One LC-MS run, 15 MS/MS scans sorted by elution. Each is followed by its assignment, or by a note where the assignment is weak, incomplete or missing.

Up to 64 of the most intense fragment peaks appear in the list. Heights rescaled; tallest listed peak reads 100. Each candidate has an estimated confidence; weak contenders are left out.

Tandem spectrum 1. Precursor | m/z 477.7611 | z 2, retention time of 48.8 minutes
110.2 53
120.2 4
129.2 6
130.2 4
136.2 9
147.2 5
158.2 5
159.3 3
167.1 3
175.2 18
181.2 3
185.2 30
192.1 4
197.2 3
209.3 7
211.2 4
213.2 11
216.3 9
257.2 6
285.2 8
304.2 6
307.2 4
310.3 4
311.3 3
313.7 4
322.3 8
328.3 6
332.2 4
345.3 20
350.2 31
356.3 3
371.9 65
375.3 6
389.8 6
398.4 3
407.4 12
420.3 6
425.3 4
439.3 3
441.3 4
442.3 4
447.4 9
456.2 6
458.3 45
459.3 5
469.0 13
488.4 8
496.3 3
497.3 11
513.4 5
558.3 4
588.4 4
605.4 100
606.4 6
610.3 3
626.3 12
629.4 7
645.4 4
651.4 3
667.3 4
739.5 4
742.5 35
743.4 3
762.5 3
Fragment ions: y(1) +R = 175.2 | y(3) +GL = 345.3 | y(4) +I = 458.3 | y(5) +F = 605.4 | y(6) +H = 742.5 | y(6)++ = 371.9 | y(7)++ +A = 407.4 | b(2) +[Delta:H(2)C(2)]-DA = 213.2 | b(3) +H = 350.2 | b(4) +F = 497.3 | b(5) +I = 610.3 | b(6) +G = 667.3 | y(1)-NH3 = 158.2 | y(3)-NH3 = 328.3 | y(4)-NH3 = 441.3 | y(5)-NH3 = 588.4 | b(3)-H2O = 332.2 | b(7)-H2O = 762.5 | a(2) = 185.2 | a(3) = 322.3 | precursor-H2O++ = 469.0 | imm(H) = 110.2 | imm(F) = 120.2 | y(4) isotope = 459.3 | y(5) isotope = 606.4 | y(6) isotope = 743.4
Assignment: [Delta:H(2)C(2)]-DAHFIGLR [likely]

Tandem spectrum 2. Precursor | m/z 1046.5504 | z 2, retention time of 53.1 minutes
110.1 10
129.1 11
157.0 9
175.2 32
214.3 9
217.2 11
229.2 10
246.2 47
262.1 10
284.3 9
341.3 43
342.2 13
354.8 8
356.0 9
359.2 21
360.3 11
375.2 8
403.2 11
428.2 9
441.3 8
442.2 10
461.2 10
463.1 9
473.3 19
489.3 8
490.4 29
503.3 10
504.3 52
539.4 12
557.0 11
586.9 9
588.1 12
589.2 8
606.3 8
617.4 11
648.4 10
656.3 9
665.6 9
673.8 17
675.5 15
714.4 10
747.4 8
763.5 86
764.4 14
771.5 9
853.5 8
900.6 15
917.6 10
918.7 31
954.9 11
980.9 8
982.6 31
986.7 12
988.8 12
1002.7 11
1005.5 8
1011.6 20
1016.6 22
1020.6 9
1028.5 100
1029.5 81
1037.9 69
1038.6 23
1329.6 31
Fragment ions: y(1) +R = 175.2 | y(2) +A = 246.2 | y(3) +E = 375.2 | y(4) +Q[Deamidated] = 504.3 | y(6) +QD = 747.4 | y(8) +GL = 917.6 | y(11) +KFH = 1329.6 | y(11)++ = 665.6 | y(13)++ +PD = 771.5 | b(3) +ALR = 341.3 | b(6) +PLP = 648.4 | b(7) +D = 763.5 | b(9) +KF = 1038.6 | y(2)-NH3 = 229.2 | b(9)-H2O = 1020.6 | y(1)-H2O or a(2) = 157.0 | precursor-H2O++ = 1037.9 | imm(H) = 110.1 | b(7) isotope = 764.4
Assignment: ALRPLPDKFHGLQDQ[Deamidated]EAR [very likely]

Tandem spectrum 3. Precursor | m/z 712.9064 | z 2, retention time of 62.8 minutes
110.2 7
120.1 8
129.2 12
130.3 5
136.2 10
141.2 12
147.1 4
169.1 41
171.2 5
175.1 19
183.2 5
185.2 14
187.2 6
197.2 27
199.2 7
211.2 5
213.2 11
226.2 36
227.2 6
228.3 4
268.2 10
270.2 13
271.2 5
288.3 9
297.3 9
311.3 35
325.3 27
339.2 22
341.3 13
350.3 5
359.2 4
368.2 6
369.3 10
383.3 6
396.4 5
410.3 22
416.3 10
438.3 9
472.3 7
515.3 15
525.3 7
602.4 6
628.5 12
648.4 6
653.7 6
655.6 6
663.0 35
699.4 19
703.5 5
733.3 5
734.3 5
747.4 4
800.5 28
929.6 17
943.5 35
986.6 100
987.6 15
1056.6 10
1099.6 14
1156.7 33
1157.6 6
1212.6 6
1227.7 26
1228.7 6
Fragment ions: y(1) +R = 175.1 | y(2) +I = 288.3 | y(3) +Q = 416.3 | y(4) +V = 515.3 | y(5) +I = 628.5 | y(6) +A = 699.4 | y(7) +T = 800.5 | y(8) +E = 929.6 | y(9) +G = 986.6 | y(10) +I = 1099.6 | y(11) +G = 1156.7 | y(12) +A = 1227.7 | y(13)++ +P = 663.0 | b(2) +VP = 197.2 | b(3) +A = 268.2 | b(4) +G = 325.3 | b(5) +I = 438.3 | y(2)-H2O = 270.2 | a(2) = 169.1 | a(5) = 410.3 | precursor-H2O++ = 703.5 | y(9) isotope = 987.6 | y(11) isotope = 1157.6 | y(12) isotope = 1228.7
Assignment: VPAGIGETAIVQIR with an M+1 precursor [very likely]

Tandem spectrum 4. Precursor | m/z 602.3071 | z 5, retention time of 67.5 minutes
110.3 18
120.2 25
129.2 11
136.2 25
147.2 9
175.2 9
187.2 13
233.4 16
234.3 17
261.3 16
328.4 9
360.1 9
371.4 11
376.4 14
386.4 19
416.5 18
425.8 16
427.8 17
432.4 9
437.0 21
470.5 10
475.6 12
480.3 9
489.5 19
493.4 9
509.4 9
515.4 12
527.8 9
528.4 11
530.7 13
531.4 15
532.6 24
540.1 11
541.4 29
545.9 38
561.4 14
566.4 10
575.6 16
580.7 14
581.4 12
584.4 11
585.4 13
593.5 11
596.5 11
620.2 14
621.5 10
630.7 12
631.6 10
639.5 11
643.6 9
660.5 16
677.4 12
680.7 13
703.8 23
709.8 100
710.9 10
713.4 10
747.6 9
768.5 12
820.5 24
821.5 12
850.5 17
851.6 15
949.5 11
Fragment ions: y(1) +K = 147.2 | y(2) +S = 234.3 | y(3) +H = 371.4 | y(4) +V = 470.5 | y(6) +DQ = 713.4 | y(7) +H = 850.5 | y(8) +V = 949.5 | y(19)+++ = 709.8 | b(2) +IF = 261.3 | b(7) = 768.5 | y(1)-H2O = 129.2 | a(2) = 233.4 | b(6) or y(11)++ = 639.5 | imm(H) = 110.3 | imm(F) = 120.2 | imm(Y) = 136.2
Assignment: IFASYGELPTAHQNSLQTVVHDQVHSK with an M+1 precursor [near certain]

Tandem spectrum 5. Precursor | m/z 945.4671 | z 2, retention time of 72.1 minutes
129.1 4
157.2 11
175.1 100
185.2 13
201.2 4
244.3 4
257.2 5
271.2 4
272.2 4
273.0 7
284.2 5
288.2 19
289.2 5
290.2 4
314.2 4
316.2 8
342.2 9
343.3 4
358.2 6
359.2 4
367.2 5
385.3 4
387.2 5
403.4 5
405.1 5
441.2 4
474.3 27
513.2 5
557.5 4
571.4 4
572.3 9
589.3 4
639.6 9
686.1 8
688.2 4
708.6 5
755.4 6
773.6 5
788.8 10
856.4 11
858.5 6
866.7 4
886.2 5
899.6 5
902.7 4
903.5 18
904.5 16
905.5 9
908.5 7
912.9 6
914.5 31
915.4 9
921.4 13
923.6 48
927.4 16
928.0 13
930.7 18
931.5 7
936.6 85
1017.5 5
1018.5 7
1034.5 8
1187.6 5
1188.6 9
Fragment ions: y(1) +R = 175.1 | y(3) +DI = 403.4 | y(9) = 903.5 | y(10) +N[Deamidated] = 1018.5 | y(12) +GL = 1188.6 | b(2) +AI = 185.2 | b(3) +M = 316.2 | b(4) +A = 387.2 | b(5) +S = 474.3 | b(6) +D = 589.3 | y(2)-NH3 = 271.2 | y(3)-H2O = 385.3 | a(2) = 157.2 | y(2) or a(3) = 288.2 | precursor-H2O++ = 936.6
Assignment: AIMASDLGLN[Deamidated]PSSAGTDIR [likely]

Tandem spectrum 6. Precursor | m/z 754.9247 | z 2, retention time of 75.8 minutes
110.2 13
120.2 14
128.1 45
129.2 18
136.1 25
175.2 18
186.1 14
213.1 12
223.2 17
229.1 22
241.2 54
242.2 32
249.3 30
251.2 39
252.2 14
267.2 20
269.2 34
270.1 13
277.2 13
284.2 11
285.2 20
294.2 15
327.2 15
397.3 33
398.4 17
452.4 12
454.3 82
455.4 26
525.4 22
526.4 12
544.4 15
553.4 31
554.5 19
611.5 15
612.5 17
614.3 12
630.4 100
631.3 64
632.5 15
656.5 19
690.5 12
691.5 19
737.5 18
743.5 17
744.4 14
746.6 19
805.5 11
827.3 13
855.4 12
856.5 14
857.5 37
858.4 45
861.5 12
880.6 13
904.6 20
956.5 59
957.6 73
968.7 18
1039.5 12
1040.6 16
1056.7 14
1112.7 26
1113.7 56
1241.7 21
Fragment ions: y(1) +R = 175.2 | y(5) = 630.4 | y(6) +I = 743.5 | y(7) +N = 857.5 | y(8) +V = 956.5 | y(10) +GV = 1112.7 | b(2) +[Acetyl]-LL = 269.2 | b(3) +Q = 397.3 | b(4) +G = 454.3 | b(5) +V = 553.4 | b(2)-H2O = 251.2 | a(1) = 128.1 | a(2) = 241.2 | a(5) = 525.4 | b(4) isotope = 455.4
Assignment: [Acetyl]-LLQGVVNIPTQER [toss-up]; alternatively [Acetyl]-LIQGVVNIPTQER [toss-up]
These differ only by I and L, which have the same mass.

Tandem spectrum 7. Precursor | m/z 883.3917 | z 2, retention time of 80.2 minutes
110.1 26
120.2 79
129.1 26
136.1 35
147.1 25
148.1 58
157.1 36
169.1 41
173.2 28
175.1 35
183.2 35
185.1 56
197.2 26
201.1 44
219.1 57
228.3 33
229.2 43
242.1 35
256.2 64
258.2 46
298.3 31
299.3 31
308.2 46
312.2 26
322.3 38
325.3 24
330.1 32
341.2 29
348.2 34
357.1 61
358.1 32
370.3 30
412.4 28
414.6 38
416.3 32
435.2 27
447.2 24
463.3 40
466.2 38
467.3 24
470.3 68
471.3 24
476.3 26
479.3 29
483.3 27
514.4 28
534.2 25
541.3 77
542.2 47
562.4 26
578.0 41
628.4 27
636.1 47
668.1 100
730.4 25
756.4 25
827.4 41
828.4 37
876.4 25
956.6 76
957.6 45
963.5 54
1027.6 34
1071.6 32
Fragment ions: y(1) +E = 148.1 | y(2) +A = 219.1 | y(3) +E = 348.2 | y(4) +V = 447.2 | b(2) +[Delta:H(2)C(2)]-SQ = 242.1 | b(3) +D = 357.1 | b(4) +L = 470.3 | b(5) +A = 541.3 | b(6) +S = 628.4 | b(7) +Q = 756.4 | b(8) +A = 827.4 | imm(F) = 120.2 | b(4) isotope = 471.3
Assignment: [Delta:H(2)C(2)]-SQDLASQAEESFVEAE [very likely]

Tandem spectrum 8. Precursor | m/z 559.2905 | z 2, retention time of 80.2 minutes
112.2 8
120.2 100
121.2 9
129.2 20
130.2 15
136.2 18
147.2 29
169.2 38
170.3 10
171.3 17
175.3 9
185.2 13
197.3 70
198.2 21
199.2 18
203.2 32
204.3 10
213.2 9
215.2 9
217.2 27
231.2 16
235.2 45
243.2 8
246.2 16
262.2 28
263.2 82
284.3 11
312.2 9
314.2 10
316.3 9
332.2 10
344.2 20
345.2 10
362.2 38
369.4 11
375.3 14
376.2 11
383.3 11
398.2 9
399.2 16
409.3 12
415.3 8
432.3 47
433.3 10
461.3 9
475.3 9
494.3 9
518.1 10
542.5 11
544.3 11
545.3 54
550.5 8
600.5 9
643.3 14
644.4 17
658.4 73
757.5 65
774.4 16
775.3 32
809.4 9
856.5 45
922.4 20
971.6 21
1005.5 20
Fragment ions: y(1) +K = 147.2 | y(2) +V = 246.2 | y(3) +Y = 409.3 | y(5) +SF = 643.3 | y(6) +M = 774.4 | y(7)++ +F = 461.3 | b(2) +[Delta:H(2)C(2)]-LG = 197.3 | b(3) +F = 344.2 | b(4) +M = 475.3 | b(8) = 971.6 | y(1)-H2O = 129.2 | b(5)-H2O = 544.3 | a(1) = 112.2 | a(2) = 169.2 | a(3) = 316.3 | precursor-H2O++ = 550.5 | imm(F) = 120.2 | imm(Y) = 136.2
Assignment: [Delta:H(2)C(2)]-LGFMSFYVK [very likely]

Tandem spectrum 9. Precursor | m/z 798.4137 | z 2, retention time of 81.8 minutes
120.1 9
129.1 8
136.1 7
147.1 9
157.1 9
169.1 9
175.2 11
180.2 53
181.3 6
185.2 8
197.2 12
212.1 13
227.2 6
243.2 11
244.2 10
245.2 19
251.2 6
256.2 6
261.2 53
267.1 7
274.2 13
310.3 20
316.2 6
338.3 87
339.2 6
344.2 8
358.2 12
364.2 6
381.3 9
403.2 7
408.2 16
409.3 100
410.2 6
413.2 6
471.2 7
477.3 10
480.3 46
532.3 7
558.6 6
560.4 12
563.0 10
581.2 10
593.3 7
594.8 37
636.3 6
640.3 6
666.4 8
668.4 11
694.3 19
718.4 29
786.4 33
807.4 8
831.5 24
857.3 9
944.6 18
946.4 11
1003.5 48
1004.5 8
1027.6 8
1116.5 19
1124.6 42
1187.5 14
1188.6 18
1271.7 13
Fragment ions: y(1) +K = 147.1 | y(4) +HLY = 560.4 | y(6) +PE = 786.4 | y(7) +C[Carbamidomethyl] = 946.4 | y(8) +G = 1003.5 | y(9) +L = 1116.5 | y(10) +A = 1187.5 | y(10)++ = 594.8 | b(3) +Q[Ammonia-loss]LL = 338.3 | b(4) +A = 409.3 | b(5) +A = 480.3 | b(6) +L = 593.3 | y(1)-H2O = 129.1 | a(2) = 197.2 | a(4) = 381.3 | y(2) or a(3) = 310.3 | imm(Y) = 136.1 | b(4) isotope = 410.2 | y(8) isotope = 1004.5
Assignment: Q[Ammonia-loss]LLAALGC[Carbamidomethyl]PEHLYK [likely]

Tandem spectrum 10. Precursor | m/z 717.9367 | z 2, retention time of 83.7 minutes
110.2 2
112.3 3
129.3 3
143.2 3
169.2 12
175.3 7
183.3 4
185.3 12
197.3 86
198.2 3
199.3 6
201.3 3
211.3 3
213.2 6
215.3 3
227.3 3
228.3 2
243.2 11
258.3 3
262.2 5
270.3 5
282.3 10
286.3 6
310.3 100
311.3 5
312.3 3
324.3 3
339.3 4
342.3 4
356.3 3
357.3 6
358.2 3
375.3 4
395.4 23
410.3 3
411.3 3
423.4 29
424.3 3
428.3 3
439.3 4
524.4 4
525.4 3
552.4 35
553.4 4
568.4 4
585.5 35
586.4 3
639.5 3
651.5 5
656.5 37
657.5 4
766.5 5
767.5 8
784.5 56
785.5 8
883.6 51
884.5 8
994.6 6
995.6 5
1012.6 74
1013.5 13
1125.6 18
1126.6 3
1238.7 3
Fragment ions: y(1) +R = 175.3 | y(2) +S = 262.2 | y(3) +L = 375.3 | y(5) +PI = 585.5 | y(6) +A = 656.5 | y(7) +Q = 784.5 | y(8) +V = 883.6 | y(9) +E = 1012.6 | y(10) +I = 1125.6 | y(11) +L = 1238.7 | b(2) +[Delta:H(2)C(2)]-LG = 197.3 | b(3) +L = 310.3 | b(4) +I = 423.4 | b(5) +E = 552.4 | b(6) +V = 651.5 | y(3)-H2O = 357.3 | y(5)-NH3 = 568.4 | y(7)-H2O = 766.5 | y(7)-NH3 = 767.5 | y(9)-H2O = 994.6 | a(2) = 169.2 | a(3) = 282.3 | a(4) = 395.4 | a(5) = 524.4 | b(4) isotope = 424.3 | b(5) isotope = 553.4 | y(5) isotope = 586.4 | y(6) isotope = 657.5 | y(7) isotope = 785.5 | y(8) isotope = 884.5 | y(9) isotope = 1013.5 | y(10) isotope = 1126.6
Assignment: [Delta:H(2)C(2)]-LGLIEVQAPILSR [very likely]

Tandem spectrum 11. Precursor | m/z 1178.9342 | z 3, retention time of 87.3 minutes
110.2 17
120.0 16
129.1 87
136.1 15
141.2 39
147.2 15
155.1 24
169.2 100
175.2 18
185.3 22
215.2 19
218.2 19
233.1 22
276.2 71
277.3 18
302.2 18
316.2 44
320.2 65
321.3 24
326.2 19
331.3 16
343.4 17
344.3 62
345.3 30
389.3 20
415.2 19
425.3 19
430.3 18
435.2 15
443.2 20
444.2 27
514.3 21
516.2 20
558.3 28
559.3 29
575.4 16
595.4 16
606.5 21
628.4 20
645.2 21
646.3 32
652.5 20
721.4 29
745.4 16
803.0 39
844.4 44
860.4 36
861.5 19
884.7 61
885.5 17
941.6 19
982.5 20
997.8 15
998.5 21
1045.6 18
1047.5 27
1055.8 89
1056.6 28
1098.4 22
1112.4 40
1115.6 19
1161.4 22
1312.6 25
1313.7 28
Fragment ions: y(2) +AK = 218.2 | y(3) +L = 331.3 | y(4) +V = 430.3 | y(5) +E = 559.3 | y(6) +S = 646.3 | y(8) +PT = 844.4 | y(10) +SN = 1045.6 | y(13) +PGL = 1312.6 | y(17)++ = 884.7 | y(19)++ +YY = 1047.5 | b(2) +[Delta:H(2)C(2)]-AA = 169.2 | b(3) +F = 316.2 | b(4) +K = 444.2 | b(10)++ = 595.4 | b(12)++ +DH = 721.4 | b(13)++ +Y = 803.0 | b(16)++ +YLN = 997.8 | b(17)++ +D = 1055.8 | b(18)++ +I = 1112.4 | y(1)-H2O = 129.1 | a(2) = 141.2 | imm(F) = 120.0 | imm(Y) = 136.1
Assignment: [Delta:H(2)C(2)]-AAFKPTYDRLDHYYLNDIPGLSNPTSEVLAK [likely]

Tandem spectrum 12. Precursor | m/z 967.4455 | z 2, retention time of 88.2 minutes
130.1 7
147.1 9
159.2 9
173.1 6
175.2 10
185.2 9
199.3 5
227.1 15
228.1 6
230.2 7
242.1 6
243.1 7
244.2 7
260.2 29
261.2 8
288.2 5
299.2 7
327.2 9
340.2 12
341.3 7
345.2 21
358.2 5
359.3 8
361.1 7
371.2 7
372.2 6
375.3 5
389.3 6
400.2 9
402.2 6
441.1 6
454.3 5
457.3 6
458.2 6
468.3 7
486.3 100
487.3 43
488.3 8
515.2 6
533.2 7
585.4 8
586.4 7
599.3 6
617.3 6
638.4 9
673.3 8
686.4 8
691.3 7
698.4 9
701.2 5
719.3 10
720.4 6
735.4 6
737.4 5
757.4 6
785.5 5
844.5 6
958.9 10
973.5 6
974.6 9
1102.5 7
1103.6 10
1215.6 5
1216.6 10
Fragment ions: y(1) +K = 147.1 | y(2) +L = 260.2 | y(3) +E = 389.3 | y(4) +P = 486.3 | y(5) +V = 585.4 | y(6) +T = 686.4 | y(7) +A = 757.4 | y(8) +S = 844.5 | y(9) +E = 973.5 | y(10) +E = 1102.5 | y(11) +L = 1215.6 | b(2) +N[Deamidated]G = 173.1 | b(3) +G = 230.2 | b(4) +D = 345.2 | b(6) +MG = 533.2 | b(7) +W = 719.3 | y(1)-NH3 = 130.1 | y(2)-H2O = 242.1 | y(2)-NH3 = 243.1 | y(3)-H2O = 371.2 | y(4)-H2O = 468.3 | b(4)-H2O = 327.2 | b(6)-H2O = 515.2 | b(7)-H2O = 701.2 | a(7) = 691.3 | imm(W) = 159.2 | y(4) isotope = 487.3
Assignment: N[Deamidated]GGDMGWLEESATVPELK [near certain]

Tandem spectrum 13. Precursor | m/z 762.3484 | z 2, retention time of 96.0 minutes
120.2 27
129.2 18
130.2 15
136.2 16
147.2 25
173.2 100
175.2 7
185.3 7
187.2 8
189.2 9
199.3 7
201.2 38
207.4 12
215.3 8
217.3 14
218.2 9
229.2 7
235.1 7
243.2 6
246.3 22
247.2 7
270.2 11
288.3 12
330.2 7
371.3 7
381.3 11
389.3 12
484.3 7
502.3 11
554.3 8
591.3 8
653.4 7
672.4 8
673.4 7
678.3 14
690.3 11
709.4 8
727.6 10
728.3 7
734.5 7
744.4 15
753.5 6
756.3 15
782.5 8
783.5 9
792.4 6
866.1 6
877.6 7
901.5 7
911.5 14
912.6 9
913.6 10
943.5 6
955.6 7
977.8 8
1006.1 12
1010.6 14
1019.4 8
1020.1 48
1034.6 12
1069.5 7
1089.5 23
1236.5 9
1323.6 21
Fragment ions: y(1) +K = 147.2 | y(3) +NQ = 389.3 | y(11) = 1236.5 | y(12) +S = 1323.6 | b(2) +TP = 199.3 | y(3)-H2O = 371.3 | y(12)-H2O++ = 653.4 | y(4) or b(5) = 502.3 | b(10) or y(9) = 1020.1
Assignment: TPSTDEGMNSLNQK with an M+2 precursor [likely]

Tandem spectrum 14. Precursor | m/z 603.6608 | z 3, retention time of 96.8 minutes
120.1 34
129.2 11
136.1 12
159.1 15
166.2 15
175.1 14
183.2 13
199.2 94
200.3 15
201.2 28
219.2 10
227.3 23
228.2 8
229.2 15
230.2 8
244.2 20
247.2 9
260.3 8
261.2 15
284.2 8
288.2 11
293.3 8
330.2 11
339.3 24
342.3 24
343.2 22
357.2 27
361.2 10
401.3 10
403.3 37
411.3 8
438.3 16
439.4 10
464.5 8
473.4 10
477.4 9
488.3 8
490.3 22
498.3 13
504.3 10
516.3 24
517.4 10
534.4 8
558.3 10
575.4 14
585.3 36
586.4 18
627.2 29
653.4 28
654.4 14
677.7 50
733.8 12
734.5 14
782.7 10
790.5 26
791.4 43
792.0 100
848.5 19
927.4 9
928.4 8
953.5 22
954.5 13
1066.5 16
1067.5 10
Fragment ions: y(1) +R = 175.1 | y(3) +PM = 403.3 | y(4) +L = 516.3 | y(5) +H = 653.4 | y(6) +H = 790.5 | y(7) +Y = 953.5 | y(7)++ = 477.4 | y(8) +L = 1066.5 | y(9)++ +W = 627.2 | y(10)++ +T = 677.7 | y(11)++ +I = 733.8 | y(12)++ +D = 791.4 | b(2) +LI = 227.3 | b(3) +D = 342.3 | y(2)-H2O = 288.2 | a(2) = 199.2 | imm(Y) = 136.1 | imm(W) = 159.1 | y(4) isotope = 517.4 | y(5) isotope = 654.4 | y(7) isotope = 954.5 | y(8) isotope = 1067.5
Assignment: LIDITWLYHHLPMR with an M+1 precursor [near certain]

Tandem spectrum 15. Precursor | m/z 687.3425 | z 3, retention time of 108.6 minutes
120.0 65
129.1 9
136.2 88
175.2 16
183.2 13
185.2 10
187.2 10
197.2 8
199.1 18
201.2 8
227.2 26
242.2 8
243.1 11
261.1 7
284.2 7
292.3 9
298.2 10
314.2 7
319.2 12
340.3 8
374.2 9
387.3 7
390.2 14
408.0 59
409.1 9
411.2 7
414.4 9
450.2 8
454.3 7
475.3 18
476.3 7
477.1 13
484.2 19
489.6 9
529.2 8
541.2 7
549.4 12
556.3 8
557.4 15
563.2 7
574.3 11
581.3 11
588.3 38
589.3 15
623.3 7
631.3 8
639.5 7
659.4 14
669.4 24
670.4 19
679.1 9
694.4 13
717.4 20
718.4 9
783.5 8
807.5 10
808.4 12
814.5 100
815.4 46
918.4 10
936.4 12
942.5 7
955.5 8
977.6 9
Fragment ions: y(1) +R = 175.2 | y(3) +QA = 374.2 | y(4) +T = 475.3 | y(5) +L = 588.3 | y(6) +E = 717.4 | y(7) +P = 814.5 | y(7)++ = 408.0 | y(8) +Y = 977.6 | y(8)++ = 489.6 | b(3) +SGF = 292.3 | b(5) +AW[Dioxidation] = 581.3 | b(6) +L = 694.4 | b(7) +L = 807.5 | b(8) +E = 936.4 | imm(F) = 120.0 | imm(Y) = 136.2 | y(4) isotope = 476.3 | y(5) isotope = 589.3 | y(6) isotope = 718.4 | y(7) isotope = 815.4
Assignment: SGFAW[Dioxidation]LLEFYPELTQAR [very likely]

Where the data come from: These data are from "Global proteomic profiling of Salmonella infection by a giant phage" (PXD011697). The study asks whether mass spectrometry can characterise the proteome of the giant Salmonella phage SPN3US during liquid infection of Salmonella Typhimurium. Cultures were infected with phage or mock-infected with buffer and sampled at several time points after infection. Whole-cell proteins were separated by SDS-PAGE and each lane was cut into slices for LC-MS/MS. Proteins were proteolysed with trypsin. Spectrometer: Orbitrap Fusion Lumos. Fragment tolerance: 0.5 m/z.